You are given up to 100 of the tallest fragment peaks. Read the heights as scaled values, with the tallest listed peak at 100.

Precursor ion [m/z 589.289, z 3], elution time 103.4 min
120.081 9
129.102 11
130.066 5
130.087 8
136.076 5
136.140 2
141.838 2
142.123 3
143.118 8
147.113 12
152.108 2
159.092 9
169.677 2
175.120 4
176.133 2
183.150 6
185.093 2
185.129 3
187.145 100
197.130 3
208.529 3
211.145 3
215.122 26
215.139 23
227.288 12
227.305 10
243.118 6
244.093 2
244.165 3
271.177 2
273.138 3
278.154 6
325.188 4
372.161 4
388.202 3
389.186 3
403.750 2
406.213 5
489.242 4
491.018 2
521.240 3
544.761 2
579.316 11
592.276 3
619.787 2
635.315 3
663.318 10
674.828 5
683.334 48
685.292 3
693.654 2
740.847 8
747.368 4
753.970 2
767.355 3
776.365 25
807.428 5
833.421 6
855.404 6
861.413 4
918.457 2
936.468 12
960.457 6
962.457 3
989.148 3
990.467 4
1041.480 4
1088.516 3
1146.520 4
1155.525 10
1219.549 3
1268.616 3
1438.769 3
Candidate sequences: none found
Neutral mass: 1764.845 Da

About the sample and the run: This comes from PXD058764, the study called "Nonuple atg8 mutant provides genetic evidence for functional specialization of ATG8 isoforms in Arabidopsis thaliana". Species sampled: Arabidopsis thaliana. Seedlings in ½ MS or nitrogen-free ½ MS overnight, 50 µM biotin 1 h; streptavidin pull-down, on-bead trypsin digestion; nanoLC C18 120 min gradient, Orbitrap Exploris 480 DDA with FAIMS (CV −45/−60/−75 V). The sample: strain: Col-0; material: seedlings, 7-day-old; extract: streptavidin pull-down of biotinylated proteins, on-bead trypsin digest. Proteins were proteolysed with trypsin. Fragmentation: HCD; instrument: Orbitrap Exploris 480.